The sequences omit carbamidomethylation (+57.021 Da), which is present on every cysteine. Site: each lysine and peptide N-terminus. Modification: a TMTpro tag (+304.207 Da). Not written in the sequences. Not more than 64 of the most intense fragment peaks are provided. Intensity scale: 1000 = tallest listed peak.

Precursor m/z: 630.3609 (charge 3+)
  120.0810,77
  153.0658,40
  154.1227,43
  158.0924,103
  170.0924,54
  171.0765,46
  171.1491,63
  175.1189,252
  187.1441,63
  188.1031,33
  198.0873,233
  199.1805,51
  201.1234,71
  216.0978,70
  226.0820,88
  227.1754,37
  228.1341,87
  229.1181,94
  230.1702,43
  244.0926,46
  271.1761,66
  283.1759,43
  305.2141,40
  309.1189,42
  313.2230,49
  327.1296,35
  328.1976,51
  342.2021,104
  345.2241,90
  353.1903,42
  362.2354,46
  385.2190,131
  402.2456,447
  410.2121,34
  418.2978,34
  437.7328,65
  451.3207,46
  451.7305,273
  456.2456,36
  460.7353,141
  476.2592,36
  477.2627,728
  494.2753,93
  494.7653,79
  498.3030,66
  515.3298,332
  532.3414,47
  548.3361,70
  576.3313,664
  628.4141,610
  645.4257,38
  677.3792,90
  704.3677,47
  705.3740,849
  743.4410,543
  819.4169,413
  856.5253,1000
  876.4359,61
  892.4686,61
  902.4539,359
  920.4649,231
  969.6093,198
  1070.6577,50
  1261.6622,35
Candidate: GDVENTILDILGGLR - 0.99
Modifications: only the fixed ones
Calculated monoisotopic mass: 1888.0590 Da
Error: +1.0 ppm
Matched intensity: 83%
Backbone bonds with an ion: 13 of 14
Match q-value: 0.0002
Source protein: GMP reductase 1 (Gmpr, Q9DCZ1)
Organism: Mus musculus
Stretches of unproven order: G13-L14
Fragment ions:
y8: 856.5253
b4: 705.3740
b2: 477.2627
b3: 576.3313
y6: 628.4141
y7: 743.4410
y4: 402.2456
b5: 819.4169
b6-H2O: 902.4539
y5: 515.3298
y1: 175.1189
int(NT-H2O): 198.0873
b6: 920.4649
y9: 969.6093
y4-NH3: 385.2190
int(ILD): 342.2021
y1-NH3: 158.0924
int(VE): 229.1181
a4: 677.3792
y3: 345.2241
int(EN-H2O): 226.0820
int(LGG): 228.1341
int(VE-CO): 201.1234
int(NT): 216.0978
a3: 548.3361
y5-NH3: 498.3030
y2-NH3: 271.1761
a6: 892.4686
y3-NH3: 328.1976
int(IL-CO): 199.1805
y10: 1070.6577
int(EN): 244.0926
b1: 362.2354
intact tag: 305.2141
int(IL): 227.1754
b9: 1261.6622
int(NT-CO): 188.1031

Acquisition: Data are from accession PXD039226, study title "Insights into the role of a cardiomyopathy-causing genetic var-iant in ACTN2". Species of origin: Mus musculus. The sample: strain: C57BL/6J; material: embryonic heart ventricle; time: embryonic day 15.5; multiplexed genotypes: wild type and homozygous Actn2 p.Met228Thr (6 each). Digested with trypsin. Note that the instrument was Q Exactive HF.